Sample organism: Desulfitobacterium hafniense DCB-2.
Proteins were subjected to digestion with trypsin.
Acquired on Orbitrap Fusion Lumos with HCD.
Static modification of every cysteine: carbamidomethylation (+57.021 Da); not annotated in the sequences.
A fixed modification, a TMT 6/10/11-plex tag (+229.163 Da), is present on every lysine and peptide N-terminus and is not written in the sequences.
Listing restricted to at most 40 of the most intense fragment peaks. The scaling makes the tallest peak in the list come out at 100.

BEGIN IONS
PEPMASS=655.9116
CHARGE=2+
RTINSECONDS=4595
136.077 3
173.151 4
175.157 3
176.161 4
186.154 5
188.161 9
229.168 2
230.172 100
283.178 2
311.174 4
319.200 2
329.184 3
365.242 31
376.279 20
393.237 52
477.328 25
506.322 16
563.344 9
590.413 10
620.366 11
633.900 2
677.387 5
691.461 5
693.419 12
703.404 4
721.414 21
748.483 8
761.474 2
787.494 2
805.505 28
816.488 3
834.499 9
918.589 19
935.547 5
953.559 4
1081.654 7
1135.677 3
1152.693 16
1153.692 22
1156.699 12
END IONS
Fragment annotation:
  376.279 y1
  477.328 y2
  590.413 y3
  691.461 y4
  748.483 y5
  805.505 y6
  918.589 y7
  393.237 b1
  506.322 b2
  563.344 b3
  620.366 b4
  721.414 b5
  834.499 b6
  935.547 b7
  787.494 y6-H2O
  703.404 b5-H2O
  816.488 b6-H2O
  365.242 a1
  693.419 a5
  329.184 int. IGGT
  136.077 Y immonium
  230.172 intact tag
Matches:
#1 YIGGTITK [almost certain]
Precursor error: +5.7 ppm
Bonds covered: 7 of 7
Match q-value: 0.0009
Protein: FAD-dependent pyridine nucleotide-disulphide oxidoreductase (Dhaf_1505, B8FP32)
Position in protein: 49-56
Species: Desulfitobacterium hafniense
Measured neutral mass: 1309.809 Da